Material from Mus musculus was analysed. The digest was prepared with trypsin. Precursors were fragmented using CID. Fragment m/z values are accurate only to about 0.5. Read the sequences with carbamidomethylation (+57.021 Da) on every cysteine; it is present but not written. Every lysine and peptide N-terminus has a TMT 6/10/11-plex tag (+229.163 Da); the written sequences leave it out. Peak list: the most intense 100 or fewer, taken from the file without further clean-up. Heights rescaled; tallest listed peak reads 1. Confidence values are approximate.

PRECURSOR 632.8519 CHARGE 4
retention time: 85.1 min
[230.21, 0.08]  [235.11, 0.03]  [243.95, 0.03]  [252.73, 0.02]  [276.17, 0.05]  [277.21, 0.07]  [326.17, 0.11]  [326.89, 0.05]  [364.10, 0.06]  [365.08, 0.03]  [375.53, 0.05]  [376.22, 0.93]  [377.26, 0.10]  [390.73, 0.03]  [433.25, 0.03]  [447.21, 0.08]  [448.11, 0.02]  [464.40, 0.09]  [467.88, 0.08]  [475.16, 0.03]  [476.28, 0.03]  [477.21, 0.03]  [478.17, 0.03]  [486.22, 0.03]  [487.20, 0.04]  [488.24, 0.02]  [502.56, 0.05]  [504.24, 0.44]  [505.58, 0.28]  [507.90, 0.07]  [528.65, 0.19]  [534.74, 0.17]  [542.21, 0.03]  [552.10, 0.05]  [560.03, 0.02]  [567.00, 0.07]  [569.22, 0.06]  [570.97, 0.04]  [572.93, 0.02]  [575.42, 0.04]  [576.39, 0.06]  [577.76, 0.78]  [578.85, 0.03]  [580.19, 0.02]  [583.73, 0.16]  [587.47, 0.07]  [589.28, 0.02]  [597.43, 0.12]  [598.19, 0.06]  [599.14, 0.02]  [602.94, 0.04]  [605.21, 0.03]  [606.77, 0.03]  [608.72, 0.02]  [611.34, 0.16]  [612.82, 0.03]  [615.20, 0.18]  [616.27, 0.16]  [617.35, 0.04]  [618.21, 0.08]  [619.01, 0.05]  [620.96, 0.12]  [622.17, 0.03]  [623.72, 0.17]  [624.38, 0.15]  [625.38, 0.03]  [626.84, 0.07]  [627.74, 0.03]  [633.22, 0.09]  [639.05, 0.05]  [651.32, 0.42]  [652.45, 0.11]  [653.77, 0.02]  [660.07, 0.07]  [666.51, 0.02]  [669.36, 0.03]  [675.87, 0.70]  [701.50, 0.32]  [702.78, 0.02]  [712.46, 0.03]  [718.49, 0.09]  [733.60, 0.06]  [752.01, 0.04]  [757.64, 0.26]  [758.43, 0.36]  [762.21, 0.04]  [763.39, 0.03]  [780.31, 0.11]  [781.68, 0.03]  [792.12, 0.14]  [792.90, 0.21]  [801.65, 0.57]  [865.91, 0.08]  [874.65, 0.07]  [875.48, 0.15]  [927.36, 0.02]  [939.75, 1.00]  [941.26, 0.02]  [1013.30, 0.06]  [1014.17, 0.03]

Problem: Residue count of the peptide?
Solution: A total of 16 residues.

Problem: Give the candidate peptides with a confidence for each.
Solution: {"DKGEDGLEVLSFEFQK": "99%"}

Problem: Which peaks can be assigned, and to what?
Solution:
* 326.17 = y3^2
* 376.22 = y1
* 377.26 = y1 13C
* 464.40 = y5^2
* 504.24 = y2
* 651.32 = y3
* 652.45 = y3 13C
* 701.50 = b9^2
* 780.31 = y4
* 792.90 = b11-NH3^2 or b11-H2O^2
* 801.65 = b11^2
* 875.48 = b12^2
* 927.36 = y5
* 939.75 = b13^2

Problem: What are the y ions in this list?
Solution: y1, y2, y3, y4 and y5.

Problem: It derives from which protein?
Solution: Endoplasmic reticulum transmembrane helix translocase (Atp13a1, Q9EPE9), residues 158 to 173 (not unique: other genes encoding it, 1).